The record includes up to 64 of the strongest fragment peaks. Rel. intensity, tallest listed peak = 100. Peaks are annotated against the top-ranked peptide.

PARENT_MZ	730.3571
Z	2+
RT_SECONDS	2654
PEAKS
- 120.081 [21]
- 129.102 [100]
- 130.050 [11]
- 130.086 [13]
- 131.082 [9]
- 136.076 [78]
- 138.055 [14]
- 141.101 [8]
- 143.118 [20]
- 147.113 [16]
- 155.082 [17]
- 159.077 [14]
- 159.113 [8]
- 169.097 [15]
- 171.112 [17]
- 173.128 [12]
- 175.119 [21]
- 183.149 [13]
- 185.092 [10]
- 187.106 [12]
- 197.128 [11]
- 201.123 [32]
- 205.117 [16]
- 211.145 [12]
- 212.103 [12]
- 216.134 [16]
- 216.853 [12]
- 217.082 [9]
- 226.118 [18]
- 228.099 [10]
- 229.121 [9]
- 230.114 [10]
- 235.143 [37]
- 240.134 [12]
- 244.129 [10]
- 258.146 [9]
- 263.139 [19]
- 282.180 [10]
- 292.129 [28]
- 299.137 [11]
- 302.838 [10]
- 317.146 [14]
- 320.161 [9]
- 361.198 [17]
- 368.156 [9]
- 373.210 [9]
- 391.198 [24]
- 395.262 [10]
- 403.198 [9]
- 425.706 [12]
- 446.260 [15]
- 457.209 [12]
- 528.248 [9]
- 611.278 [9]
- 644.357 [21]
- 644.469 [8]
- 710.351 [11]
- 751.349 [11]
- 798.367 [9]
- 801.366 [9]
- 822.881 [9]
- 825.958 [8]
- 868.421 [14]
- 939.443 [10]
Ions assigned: 136.076 Imm-Y, 187.106 y2-H2O, 205.117 y2, 212.103 int. SAA-H2O, 226.118 int. GVS-H2O, 230.114 int. SAA, 235.143 a2, 244.129 int. GVS, 258.146 y3-H2O, 263.139 b2, 317.146 int. SAAS, 320.161 int. YGV, 391.198 b3, 611.278 b5, 710.351 b6, 868.421 b8
Assignment: VYQYGVSAASSAAVS, 0.90
Theoretical neutral mass: 1458.6991 Da; Share of listed intensity explained: 30%; Neutral mass: 1458.700 Da; Peptide ends: one end was not made by the enzyme; Order taken from the database: V1-Y2, Y4-G5, S7-A8, A9-A13, V14-S15

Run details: Sample details: material: conidial surface peptides (trypsin shaving); medium: potato dextrose agar. Digestion protease: trypsin. Instrument of acquisition: Q Exactive HF.